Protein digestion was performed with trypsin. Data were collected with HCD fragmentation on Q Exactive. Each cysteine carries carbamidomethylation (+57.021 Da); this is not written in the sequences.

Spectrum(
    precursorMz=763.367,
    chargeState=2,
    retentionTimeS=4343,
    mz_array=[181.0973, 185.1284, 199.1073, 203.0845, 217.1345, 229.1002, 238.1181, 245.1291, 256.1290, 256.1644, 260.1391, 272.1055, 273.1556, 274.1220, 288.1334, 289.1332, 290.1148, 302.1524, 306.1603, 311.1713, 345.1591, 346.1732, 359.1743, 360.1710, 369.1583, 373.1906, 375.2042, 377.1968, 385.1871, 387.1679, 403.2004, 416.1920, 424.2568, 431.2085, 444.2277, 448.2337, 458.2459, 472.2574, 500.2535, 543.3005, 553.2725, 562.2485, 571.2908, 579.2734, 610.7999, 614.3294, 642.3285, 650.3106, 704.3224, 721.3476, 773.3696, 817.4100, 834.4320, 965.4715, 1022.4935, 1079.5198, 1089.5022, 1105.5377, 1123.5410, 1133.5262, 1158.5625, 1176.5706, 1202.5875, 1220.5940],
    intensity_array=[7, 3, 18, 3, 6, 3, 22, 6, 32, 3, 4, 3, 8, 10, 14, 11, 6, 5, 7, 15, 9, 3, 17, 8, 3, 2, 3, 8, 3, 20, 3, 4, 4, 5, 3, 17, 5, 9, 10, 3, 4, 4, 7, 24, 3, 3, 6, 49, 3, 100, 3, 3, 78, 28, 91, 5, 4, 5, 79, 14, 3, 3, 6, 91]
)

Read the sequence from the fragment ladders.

Precursor: m/z 763.367; charge: 2+; neutral mass: 1524.719 Da.

The y series is read from the C-terminus and starts from water plus a proton (19.018):
y2 306.1603: +287.1425 = a gap that could be M + R, or T + W
y3 377.1968: +71.0365 = A
y4 448.2337: +71.0369 = A
y5 579.2734: +131.0397 = M
y6 650.3106: +71.0372 = A
y7 721.3476: +71.0370 = A
y8 834.4320: +113.0844 = L/I
y9 965.4715: +131.0395 = M
y10 1022.4935: +57.0220 = G
y11 1123.5410: +101.0475 = T
From: last y ion; to: whole peptide (MH+); difference: 402.19 = a gap, left open

Partial sequence: {402.19}TGMLAAMAA{287.1425}. L = Leu or Ile.

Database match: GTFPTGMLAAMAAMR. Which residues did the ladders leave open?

402.19: GTFP, 402.190 by calculation
287.1425: MR, 287.142 by calculation
The whole peptide comes to 1524.725 Da, against 1524.719 measured.

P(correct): 90%
Peak assignments: 181.0973: int(PT-H2O) | 185.1284: int(LA) | 199.1073: int(PT) | 203.0845: int(AM) | 217.1345: int(FP-CO) | 238.1181: int(PTG-H2O) | 245.1291: int(FP) | 256.1290: int(PTG) | 256.1644: int(LAA) | 272.1055: int(TGM-H2O) | 274.1220: int(AAM) | 288.1334: b3-H2O | 289.1332: y2-NH3 | 290.1148: int(TGM) | 302.1524: int(GML) | 306.1603: y2 | 345.1591: int(AAMA) | 346.1732: int(TFP) | 360.1710: y3-NH3 | 373.1906: int(GMLA) | 375.2042: a4 | 377.1968: y3 | 385.1871: b4-H2O | 387.1679: int(PTGM) | 403.2004: b4 | 431.2085: y4-NH3 | 448.2337: y4 | 500.2535: int(PTGML) | 553.2725: y11-H2O++ | 562.2485: y5-NH3 | 571.2908: int(PTGMLA) | 579.2734: y5 | 610.7999: y12++ | 650.3106: y6 | 704.3224: y7-NH3 | 721.3476: y7 | 817.4100: y8-NH3 | 834.4320: y8 | 965.4715: y9 | 1022.4935: y10 | 1105.5377: y11-H2O | 1123.5410: y11